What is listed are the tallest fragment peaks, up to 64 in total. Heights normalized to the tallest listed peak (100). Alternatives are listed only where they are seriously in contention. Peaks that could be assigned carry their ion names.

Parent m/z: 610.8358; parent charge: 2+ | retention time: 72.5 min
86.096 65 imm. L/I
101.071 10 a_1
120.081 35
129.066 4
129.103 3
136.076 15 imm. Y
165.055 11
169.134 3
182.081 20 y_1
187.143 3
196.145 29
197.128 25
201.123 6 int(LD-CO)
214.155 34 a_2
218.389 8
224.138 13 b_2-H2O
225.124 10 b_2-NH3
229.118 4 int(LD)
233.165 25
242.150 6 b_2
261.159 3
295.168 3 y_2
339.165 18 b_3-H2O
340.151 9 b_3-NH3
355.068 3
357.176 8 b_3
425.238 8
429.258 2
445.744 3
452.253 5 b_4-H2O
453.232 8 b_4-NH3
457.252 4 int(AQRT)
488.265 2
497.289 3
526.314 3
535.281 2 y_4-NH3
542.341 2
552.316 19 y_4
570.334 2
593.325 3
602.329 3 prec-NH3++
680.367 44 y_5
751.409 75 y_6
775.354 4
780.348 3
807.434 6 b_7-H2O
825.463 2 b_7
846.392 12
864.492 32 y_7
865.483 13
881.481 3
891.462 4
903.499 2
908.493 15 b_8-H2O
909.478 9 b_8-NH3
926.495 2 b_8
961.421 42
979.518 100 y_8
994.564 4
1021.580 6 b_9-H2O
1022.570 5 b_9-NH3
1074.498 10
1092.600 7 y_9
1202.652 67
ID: QLDLAQRTLY [99%]
Modified residues: none | Formula: C54H89N15O17 | Calculated monoisotopic mass: 1219.6561 Da | Error: +0.8 ppm | Share of listed intensity explained: 62% | Bond coverage: 9 of 9 | Measured neutral mass: 1219.657 Da | Order taken from the database: none

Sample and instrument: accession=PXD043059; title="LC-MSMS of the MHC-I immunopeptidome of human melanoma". The sample material stems from Homo sapiens. The sample: extract: MHC class I immunoprecipitated peptides. Take into account that no protease digestion was applied to these peptides. Data acquired on orbitrap.